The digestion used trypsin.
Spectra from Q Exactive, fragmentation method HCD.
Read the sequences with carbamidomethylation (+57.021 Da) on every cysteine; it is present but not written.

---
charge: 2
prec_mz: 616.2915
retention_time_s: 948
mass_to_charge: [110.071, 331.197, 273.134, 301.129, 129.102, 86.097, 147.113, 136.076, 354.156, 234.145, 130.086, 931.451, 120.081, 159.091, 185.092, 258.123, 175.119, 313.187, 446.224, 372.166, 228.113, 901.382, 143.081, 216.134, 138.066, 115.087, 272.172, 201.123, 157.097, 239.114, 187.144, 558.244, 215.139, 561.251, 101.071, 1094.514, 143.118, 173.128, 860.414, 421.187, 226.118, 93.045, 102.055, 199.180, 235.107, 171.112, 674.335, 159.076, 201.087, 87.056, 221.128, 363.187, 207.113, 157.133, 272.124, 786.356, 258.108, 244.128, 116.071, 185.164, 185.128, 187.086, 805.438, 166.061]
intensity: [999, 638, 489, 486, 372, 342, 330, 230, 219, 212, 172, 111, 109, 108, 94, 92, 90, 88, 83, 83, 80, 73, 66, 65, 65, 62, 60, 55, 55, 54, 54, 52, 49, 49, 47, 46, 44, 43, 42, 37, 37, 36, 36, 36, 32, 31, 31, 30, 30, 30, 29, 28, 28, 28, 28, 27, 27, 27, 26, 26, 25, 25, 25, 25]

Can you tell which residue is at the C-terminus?
Lysine (K).

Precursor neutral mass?
A neutral mass of 1230.568 Da follows from (m/z − 1.00728) × 2.

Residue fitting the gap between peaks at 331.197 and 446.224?
A difference of 115.027 is observed; it matches aspartate (D), residue mass 115.027.

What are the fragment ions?
147.113 = y1 +K | 234.145 = y2 +S | 331.197 = y3 +P | 446.224 = y4 +D | 561.251 = y5 +D | 674.335 = y6 +I | 860.414 = y7 +W | 931.451 = y8 +A | 1094.514 = y9 +Y | 301.129 = b2 +HY | 372.166 = b3 +A | 558.244 = b4 +W | 786.356 = b6 +ID | 901.382 = b7 +D | 129.102 = y1-H2O | 130.086 = y1-NH3 | 216.134 = y2-H2O | 313.187 = y3-H2O | 272.124 = y5-H2O²⁺ | 354.156 = b3-H2O | 273.134 = a2 | 157.097 = internal PS-CO | 185.092 = internal PS | 207.113 = internal YA-CO | 235.107 = internal YA | 258.123 = internal AW | 421.187 = internal YAW | 86.097 = imm. L/I | 110.071 = imm. H | 136.076 = imm. Y | 159.091 = imm. W

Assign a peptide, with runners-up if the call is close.
HYAWIDDPSK (very strong, 99%)

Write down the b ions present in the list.
b2, b3, b4, b6 and b7.

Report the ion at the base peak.
m/z 110.071 is due to imm. H, that is, the immonium ion of histidine.

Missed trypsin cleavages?
No missed sites.